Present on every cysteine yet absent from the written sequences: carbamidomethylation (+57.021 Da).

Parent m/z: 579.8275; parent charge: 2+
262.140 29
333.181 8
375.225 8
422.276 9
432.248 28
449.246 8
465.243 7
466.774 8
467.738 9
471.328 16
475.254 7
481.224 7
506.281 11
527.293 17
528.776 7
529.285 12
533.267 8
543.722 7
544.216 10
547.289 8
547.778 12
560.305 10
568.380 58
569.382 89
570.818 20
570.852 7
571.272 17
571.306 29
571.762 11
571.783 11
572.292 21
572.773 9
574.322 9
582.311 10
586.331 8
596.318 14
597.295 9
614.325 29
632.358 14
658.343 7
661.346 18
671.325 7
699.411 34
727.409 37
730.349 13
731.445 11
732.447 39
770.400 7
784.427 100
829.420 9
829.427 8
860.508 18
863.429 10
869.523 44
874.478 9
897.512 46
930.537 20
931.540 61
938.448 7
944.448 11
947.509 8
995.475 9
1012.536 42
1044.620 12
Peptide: RQLESLGLDK
How sure: low, 50%
Also possible: RQLESIGLDK [low, 50%]
I/L variants: identical fragment masses.
Neutral mass: 1157.640 Da
Annotated peaks (top candidate): {"b7": 784.427, "b8": 897.512, "a8": 869.523, "b9": 1012.536, "b6": 727.409, "a6": 699.411, "b5": 614.325, "y2": 262.140, "precursor-17^2+": 571.306, "y4": 432.248, "precursor-18^2+": 570.818, "b4": 527.293, "y6": 632.358, "b5-18": 596.318, "b5-17": 597.295, "y8": 874.478, "a5": 586.331, "y3": 375.225}
Looks chimeric with: ILAQYPPVKK (2+, m/z 578.86): y4 471.328, y5 568.380, y6 731.445, y8 930.537

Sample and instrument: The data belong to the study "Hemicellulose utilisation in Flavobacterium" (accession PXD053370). The biological source of the sample is Flavobacterium sp. F52. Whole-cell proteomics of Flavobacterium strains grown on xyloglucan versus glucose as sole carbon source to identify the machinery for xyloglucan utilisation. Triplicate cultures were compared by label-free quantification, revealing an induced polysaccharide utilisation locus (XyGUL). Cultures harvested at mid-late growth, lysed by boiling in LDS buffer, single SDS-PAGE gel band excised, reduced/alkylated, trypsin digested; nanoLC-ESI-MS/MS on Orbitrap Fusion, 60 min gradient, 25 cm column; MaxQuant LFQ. Recorded for this sample: strain: DSM2064 (UW101); material: whole cells; medium: minimal A medium with xyloglucan. Proteins were subjected to digestion with trypsin. Acquired on Orbitrap Fusion.